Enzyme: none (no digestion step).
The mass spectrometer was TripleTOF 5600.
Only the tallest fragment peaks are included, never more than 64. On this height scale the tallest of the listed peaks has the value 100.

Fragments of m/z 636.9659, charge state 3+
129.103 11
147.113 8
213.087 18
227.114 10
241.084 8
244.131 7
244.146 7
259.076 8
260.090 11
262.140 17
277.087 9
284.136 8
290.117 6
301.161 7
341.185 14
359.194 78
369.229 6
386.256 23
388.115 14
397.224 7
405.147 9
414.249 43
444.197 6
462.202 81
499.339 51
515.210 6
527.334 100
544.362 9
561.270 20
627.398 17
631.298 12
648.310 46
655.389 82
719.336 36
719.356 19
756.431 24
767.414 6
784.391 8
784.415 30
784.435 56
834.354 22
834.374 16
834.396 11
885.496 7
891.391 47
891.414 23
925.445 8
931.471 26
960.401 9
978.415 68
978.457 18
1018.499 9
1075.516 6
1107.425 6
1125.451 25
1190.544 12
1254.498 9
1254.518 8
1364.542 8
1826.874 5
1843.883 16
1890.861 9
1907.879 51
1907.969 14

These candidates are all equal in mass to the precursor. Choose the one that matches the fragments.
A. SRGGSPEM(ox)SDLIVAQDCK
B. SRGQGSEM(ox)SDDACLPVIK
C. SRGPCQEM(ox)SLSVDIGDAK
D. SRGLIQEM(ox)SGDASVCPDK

SRGLIQEM(ox)SGDASVCPDK, labeled D. Matched b and y ions: 2 for A, 2 for B, 3 for C and 22 for D.

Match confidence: 99%
What each peak is:
* 129.10 = y1-H2O
* 147.11 = y1
* 213.09 = PD internal
* 227.11 = b2-NH3
* 244.13 = y2-H2O
* 259.08 = EM(ox)-H2O internal
* 260.09 = SGD internal
* 262.14 = y2
* 277.09 = EM(ox) internal
* 284.14 = b3-NH3
* 290.12 = SVC internal
* 301.16 = b3
* 341.19 = y3-H2O
* 359.19 = y3
* 397.22 = b4-NH3
* 405.15 = QEM(ox) internal
* 414.25 = b4
* 444.20 = y4-H2O
* 462.20 = y4
* 499.34 = a5
* 527.33 = b5
* 561.27 = y5
* 627.40 = a6
* 631.30 = b12++
* 648.31 = y6
* 655.39 = b6
* 719.34 = y7
* 767.41 = b7-NH3
* 784.44 = b7
* 834.37 = y8
* 891.39 = y9
* 931.47 = b8
* 960.40 = y10-H2O
* 978.42 = y10
* 1018.50 = b9
* 1075.52 = b10
* 1107.43 = y11-H2O
* 1125.45 = y11
* 1190.54 = b11
* 1254.50 = y12
* 1364.54 = y13-H2O